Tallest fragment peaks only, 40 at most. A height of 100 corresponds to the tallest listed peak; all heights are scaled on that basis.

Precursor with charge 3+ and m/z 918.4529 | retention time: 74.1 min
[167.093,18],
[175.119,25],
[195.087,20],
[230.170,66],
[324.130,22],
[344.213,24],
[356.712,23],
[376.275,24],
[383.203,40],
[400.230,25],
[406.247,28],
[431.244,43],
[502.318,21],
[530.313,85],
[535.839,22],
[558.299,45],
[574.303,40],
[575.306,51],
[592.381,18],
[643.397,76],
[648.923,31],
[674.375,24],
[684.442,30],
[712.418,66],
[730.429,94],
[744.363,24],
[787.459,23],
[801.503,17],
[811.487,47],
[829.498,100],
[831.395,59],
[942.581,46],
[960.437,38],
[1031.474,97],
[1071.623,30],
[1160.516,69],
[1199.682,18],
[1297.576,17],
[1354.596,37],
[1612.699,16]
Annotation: internal GH-CO at 167.093, y1 at 175.119, internal GH at 195.087, cleaved tag at 230.170, internal EGH at 324.130, b1 at 344.213, y3-NH3 at 383.203, y3 at 400.230, b2 at 431.244, a3 at 502.318, b3 at 530.313, y5 at 558.299, b4 at 643.397, b5-H2O at 712.418, b5 at 730.429, y7 at 744.363, a6 at 801.503, b6-H2O at 811.487, b6 at 829.498, y8 at 831.395, b7 at 942.581, y9 at 960.437, y10 at 1031.474, b8 at 1071.623, y11 at 1160.516, b10 at 1199.682, y12 at 1297.576, y13 at 1354.596
Ranking:
#1 (+229.16)-NSVISVIEAGAEGHEAESGEASPQR: firm
PTMs: a TMT 6/10/11-plex tag on the N-terminus
Backbone bonds with an ion: 19 of 24
Neutral mass: 2752.337 Da
Residues whose order the peaks leave open: A9-G10, A11-E12, G19-E20, A21-S22, P23-Q24

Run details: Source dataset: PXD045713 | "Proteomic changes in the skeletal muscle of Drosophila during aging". Biological source: Drosophila melanogaster. Experimental condition: run type: fraction series; strain: w1118; material: thorax (skeletal muscle), male; mixed conditions: age 1 week and 8 weeks; fraction: 8. Digestion of the proteins employed trypsin. Peptides were fragmented with HCD and the spectra were recorded on Orbitrap Fusion.